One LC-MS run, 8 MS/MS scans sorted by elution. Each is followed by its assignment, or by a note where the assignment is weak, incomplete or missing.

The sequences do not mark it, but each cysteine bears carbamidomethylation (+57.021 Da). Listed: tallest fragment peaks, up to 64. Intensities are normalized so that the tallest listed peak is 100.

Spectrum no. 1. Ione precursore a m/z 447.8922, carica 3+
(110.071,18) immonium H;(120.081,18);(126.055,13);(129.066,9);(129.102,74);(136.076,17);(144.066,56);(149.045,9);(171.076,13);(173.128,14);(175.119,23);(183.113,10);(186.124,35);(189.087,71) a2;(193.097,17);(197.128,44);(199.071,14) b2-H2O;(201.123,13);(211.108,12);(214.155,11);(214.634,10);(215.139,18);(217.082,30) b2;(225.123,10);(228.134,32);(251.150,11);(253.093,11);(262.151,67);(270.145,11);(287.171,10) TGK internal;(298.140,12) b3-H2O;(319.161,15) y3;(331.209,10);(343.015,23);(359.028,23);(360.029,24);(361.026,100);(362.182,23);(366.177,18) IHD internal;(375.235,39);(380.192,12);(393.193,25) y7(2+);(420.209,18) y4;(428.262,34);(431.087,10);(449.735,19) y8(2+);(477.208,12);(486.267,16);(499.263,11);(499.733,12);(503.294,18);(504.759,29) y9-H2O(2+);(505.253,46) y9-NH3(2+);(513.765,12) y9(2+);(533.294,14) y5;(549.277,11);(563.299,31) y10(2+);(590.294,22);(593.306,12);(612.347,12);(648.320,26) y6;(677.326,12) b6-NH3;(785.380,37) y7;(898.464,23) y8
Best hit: DTVQIHDITGKD
Conf.: 99%

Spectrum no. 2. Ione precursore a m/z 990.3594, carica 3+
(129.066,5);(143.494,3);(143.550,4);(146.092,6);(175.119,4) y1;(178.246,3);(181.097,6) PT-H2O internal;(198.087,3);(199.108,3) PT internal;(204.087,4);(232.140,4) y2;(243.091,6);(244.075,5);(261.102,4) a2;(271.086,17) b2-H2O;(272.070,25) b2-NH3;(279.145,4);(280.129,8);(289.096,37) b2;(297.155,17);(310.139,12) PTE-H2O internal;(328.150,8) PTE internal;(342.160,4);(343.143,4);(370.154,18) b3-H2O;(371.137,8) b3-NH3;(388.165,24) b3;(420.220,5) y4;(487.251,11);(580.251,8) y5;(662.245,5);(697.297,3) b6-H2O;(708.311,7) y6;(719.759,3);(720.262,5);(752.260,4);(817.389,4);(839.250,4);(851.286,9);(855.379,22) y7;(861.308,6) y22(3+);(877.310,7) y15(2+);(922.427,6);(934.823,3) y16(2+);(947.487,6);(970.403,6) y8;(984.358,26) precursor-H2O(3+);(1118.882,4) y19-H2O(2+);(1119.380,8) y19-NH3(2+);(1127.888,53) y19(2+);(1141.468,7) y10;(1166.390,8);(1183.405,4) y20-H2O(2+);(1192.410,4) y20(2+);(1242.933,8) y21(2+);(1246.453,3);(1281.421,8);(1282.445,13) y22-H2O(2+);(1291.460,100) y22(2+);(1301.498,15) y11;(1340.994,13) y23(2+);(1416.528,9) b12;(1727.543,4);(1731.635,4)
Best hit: QCVPTEPCEDAEDDCGNDFQCSTGR with a sodium ion in place of a proton (+21.982 Da); the site is not settled
Conf.: 90%

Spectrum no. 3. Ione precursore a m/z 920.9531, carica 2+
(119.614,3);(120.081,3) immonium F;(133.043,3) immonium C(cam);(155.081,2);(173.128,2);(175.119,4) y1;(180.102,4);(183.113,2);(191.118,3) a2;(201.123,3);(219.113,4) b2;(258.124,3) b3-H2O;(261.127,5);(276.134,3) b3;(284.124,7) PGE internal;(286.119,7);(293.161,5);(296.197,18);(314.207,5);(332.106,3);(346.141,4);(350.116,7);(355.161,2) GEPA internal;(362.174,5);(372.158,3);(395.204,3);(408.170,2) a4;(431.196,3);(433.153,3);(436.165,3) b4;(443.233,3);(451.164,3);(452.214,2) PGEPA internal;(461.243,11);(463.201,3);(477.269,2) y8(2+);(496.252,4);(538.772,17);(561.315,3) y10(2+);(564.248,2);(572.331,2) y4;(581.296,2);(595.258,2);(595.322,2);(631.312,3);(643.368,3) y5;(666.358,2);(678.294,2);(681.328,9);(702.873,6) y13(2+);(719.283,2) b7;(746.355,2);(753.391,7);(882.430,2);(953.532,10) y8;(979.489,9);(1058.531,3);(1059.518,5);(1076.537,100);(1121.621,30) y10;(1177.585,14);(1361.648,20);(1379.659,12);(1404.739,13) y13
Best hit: AFGCPGEPAPNVAHFIR selected as M+1
Conf.: 99%

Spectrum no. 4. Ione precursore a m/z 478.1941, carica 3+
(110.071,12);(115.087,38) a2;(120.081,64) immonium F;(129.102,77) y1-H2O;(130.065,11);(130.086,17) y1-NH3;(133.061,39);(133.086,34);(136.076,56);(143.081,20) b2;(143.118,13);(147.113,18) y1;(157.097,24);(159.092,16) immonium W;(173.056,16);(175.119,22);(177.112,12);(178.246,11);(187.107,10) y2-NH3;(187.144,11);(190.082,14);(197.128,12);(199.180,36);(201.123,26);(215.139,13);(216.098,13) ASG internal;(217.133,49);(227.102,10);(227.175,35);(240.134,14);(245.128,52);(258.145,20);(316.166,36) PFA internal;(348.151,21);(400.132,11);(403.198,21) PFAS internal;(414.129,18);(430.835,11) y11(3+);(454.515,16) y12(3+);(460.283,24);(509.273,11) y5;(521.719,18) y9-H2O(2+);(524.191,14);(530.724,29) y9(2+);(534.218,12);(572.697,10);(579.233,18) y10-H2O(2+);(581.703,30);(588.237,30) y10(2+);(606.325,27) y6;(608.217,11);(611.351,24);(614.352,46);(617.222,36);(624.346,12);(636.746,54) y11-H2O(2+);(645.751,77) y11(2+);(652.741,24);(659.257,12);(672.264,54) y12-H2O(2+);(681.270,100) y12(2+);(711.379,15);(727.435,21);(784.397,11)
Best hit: AADDTWEPFASGK + a calcium ion in place of two protons (+37.947 Da) (site open)
Conf.: 90%

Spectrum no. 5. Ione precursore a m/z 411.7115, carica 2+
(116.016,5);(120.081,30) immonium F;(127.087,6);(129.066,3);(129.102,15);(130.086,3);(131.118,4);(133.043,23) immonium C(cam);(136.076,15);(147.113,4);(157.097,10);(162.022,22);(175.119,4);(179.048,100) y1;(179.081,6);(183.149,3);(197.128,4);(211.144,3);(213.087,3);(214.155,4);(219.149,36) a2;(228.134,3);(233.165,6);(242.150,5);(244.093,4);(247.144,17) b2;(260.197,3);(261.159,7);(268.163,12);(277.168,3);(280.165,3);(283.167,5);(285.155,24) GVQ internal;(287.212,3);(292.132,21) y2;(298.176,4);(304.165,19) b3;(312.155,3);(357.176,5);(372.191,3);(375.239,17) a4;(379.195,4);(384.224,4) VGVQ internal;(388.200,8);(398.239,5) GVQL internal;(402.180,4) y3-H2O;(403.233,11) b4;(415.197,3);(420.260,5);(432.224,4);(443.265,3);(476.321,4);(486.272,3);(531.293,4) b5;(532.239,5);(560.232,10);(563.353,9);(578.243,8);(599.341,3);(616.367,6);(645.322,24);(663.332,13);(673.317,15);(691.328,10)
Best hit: FVGVQLC
Conf.: 95%

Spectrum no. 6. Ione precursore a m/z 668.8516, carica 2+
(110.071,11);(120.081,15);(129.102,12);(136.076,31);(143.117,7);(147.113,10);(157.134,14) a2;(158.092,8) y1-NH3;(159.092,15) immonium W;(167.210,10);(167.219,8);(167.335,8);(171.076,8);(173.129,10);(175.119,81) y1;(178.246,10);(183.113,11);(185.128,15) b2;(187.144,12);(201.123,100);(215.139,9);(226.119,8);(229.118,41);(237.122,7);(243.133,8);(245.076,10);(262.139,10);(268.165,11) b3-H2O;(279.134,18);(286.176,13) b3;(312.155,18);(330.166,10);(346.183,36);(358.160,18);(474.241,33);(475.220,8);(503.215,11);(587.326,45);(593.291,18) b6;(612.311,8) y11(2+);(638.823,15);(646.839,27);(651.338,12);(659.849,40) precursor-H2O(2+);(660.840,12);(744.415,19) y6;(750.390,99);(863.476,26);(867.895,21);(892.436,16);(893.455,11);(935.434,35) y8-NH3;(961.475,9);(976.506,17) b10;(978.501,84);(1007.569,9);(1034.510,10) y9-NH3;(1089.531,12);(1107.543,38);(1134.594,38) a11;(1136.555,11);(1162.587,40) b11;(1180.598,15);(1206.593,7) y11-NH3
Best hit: LATVGELQAAWR, carrying a sodium ion in place of a proton (+21.982 Da) at an undetermined site
Conf.: 90%

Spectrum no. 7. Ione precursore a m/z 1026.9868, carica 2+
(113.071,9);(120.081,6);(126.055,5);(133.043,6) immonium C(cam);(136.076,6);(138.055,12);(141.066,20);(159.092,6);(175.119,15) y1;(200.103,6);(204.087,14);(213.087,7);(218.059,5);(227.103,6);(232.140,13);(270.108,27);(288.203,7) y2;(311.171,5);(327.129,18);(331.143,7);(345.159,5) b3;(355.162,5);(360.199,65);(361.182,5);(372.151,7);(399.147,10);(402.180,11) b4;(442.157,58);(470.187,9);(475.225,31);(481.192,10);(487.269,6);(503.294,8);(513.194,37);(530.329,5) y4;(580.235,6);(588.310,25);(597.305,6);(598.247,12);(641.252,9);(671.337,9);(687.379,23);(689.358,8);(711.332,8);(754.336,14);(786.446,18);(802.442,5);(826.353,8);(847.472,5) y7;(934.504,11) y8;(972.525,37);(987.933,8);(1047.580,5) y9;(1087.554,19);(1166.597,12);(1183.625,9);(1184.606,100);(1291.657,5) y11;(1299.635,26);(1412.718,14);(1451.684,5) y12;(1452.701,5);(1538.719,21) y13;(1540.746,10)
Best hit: AICGISCDELSSMVLELR
Conf.: 90%

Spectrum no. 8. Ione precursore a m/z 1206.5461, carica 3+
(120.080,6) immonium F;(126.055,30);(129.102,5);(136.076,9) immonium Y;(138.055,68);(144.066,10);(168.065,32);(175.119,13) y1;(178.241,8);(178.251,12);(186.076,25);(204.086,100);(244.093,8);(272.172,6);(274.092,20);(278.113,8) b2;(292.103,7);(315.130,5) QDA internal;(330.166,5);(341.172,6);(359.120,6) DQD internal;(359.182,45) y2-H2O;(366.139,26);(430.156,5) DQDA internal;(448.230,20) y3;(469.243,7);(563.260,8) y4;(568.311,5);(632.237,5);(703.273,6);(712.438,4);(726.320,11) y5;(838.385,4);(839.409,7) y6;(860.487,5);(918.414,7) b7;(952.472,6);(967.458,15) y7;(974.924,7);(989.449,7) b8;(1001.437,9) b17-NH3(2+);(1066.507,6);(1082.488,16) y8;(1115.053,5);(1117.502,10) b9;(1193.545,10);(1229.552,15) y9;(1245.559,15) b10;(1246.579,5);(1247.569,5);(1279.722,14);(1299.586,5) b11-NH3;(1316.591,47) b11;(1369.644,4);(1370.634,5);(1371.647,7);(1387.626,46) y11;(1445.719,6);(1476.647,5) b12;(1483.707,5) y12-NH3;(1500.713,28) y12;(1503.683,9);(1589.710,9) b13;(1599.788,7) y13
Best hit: YNLNFHEAQQACLDQDAVIASFDQLYDAW[+15.9949]R
Conf.: 75%
Other contenders: other (confidence 25%)

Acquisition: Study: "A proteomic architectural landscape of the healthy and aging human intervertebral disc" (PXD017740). The sample comes from Homo sapiens. Sample details: material: intervertebral disc; extract: 4M guanidine hydrochloride extract, tryptic peptides; fraction: high pH reversed-phase fraction 2. The protease here was trypsin. MS2 spectra: HCD, acquired on Orbitrap Fusion Lumos.